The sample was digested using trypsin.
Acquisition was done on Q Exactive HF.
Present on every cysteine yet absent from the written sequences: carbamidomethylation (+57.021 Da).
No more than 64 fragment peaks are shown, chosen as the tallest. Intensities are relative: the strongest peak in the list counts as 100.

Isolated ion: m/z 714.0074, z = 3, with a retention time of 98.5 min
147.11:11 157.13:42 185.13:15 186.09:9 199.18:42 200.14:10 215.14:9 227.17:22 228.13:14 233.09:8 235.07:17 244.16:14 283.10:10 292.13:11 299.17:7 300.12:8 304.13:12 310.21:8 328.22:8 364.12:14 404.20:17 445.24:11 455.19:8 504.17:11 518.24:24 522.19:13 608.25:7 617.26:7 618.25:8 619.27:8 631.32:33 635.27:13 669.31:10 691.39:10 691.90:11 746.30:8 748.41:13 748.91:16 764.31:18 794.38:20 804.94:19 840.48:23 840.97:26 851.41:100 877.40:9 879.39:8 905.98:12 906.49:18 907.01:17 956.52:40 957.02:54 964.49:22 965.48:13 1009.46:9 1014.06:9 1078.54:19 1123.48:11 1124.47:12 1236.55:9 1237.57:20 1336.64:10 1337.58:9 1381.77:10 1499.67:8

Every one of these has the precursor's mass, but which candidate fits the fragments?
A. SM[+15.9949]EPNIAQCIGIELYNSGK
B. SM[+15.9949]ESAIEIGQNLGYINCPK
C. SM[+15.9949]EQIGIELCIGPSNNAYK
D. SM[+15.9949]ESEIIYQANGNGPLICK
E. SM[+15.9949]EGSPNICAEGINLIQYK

Choose B, SM[+15.9949]ESAIEIGQNLGYINCPK. b and y ion matches: 3 for A, 15 for B, 3 for C, 3 for D and 3 for E.

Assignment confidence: 99%
Peak identities: 147.11 = y1 | 235.07 = b2 | 244.16 = y2 | 299.17 = internal-IGQ | 364.12 = b3 | 404.20 = y3 | 504.17 = b5-H2O | 518.24 = y4 | 522.19 = b5 | 617.26 = b6-H2O | 631.32 = y5 | 635.27 = b6 | 746.30 = b7-H2O | 764.31 = b7 | 794.38 = y6 | 851.41 = y7 | 877.40 = b8 | 964.49 = y8 | 1078.54 = y9